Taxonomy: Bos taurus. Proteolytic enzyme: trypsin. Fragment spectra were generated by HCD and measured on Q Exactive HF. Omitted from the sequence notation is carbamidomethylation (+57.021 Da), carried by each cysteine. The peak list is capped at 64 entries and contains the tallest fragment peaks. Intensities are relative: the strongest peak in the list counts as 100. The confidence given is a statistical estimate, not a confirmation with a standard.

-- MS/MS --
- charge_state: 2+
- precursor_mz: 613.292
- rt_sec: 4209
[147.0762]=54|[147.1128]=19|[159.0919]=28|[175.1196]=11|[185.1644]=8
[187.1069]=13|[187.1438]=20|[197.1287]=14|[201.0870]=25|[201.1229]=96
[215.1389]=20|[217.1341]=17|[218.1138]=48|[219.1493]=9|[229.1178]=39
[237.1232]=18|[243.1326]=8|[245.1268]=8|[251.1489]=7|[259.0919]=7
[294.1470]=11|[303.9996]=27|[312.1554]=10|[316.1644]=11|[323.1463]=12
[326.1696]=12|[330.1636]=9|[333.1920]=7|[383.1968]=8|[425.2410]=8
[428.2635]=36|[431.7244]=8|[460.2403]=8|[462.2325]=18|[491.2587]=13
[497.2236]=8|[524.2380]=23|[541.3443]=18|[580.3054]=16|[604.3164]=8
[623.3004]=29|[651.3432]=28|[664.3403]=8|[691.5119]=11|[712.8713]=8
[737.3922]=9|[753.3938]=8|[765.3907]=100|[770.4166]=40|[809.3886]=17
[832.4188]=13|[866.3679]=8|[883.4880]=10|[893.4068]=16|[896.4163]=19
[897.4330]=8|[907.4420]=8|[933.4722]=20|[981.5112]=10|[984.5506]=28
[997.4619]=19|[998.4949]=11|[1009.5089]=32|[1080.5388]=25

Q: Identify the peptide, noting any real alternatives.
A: {"DLTSWVTEM[+15.9949]K": "almost certain, 99%"}

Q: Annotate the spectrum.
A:
mz,ion
201.1229,a2
229.1178,b2
623.3004,y5
159.0919,imm. W
524.2380,y4
147.1128,y1
997.4619,y8
896.4163,y7
809.3886,y6
832.4188,y7-CH4SO
294.1470,y2
312.1554,y5 2+
330.1636,b3
460.2403,y4-CH4SO
Likely also present: DITIHANPFAQ (2+), giving y1 147.0762, y2 218.1138, y4 462.2325, b5 580.3054, b6 651.3432, b7 765.3907, b9 1009.5089, b10 1080.5388